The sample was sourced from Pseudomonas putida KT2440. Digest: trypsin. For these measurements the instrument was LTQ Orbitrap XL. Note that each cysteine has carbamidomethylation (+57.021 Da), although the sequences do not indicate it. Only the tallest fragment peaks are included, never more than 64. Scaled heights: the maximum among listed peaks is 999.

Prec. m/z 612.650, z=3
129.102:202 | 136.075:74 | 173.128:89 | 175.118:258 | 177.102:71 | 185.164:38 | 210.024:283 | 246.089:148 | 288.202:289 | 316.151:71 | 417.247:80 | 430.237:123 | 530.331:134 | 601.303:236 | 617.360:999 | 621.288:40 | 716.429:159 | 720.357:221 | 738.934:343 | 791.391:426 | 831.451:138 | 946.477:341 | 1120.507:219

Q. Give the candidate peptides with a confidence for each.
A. KFDETVAVDDVSLEIR
Estimated confidence: confident

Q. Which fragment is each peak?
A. y1 = 175.118 | y2 = 288.202 | y3 = 417.247 | y4 = 530.331 | y5 = 617.360 | b5 = 621.288 | y6 = 716.429 | b6 = 720.357 | b7 = 791.391 | y7 = 831.451 | y8 = 946.477 | b10 = 1120.507

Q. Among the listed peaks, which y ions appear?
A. y1, y2, y3, y4, y5, y6, y7 and y8.

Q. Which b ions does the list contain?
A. b5, b6, b7 and b10.

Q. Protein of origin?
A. Spermidine/putrescine import ATP-binding protein PotA (spuF, Q88CK1), residues 31 to 46.